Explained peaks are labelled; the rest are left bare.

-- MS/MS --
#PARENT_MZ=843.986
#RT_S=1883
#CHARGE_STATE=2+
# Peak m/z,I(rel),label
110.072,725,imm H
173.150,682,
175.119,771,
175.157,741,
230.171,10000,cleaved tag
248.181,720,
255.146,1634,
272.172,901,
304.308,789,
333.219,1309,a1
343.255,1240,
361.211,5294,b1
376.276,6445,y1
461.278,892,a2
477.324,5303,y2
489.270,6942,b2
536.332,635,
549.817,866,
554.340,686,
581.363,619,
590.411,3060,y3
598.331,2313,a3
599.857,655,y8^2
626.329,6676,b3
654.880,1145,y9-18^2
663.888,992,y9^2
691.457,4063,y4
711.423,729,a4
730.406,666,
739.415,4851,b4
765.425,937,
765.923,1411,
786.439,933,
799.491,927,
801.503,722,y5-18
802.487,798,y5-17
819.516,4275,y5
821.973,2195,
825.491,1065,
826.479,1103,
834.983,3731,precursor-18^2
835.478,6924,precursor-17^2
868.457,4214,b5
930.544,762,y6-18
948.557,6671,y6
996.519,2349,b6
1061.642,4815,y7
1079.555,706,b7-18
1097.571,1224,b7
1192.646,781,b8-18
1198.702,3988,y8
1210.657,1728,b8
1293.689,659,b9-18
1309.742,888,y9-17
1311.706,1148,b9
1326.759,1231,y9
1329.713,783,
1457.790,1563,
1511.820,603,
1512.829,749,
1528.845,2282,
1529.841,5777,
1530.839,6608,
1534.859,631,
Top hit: [+229.1629]-MQHLEQTLTK[+229.1629] 99%
Mods: a TMT 6/10/11-plex tag on the N-terminus and a TMT 6/10/11-plex tag on K10
Calculated mass: 1685.9540 Da
Matched intensity: 74%
Observed mass: 1685.957 Da
Order not shown by the fragments: none

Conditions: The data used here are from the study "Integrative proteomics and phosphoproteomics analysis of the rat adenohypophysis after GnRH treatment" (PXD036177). The analysed material came from Rattus norvegicus. Digestion protease: trypsin. How were the spectra acquired? On Q Exactive HF, using HCD.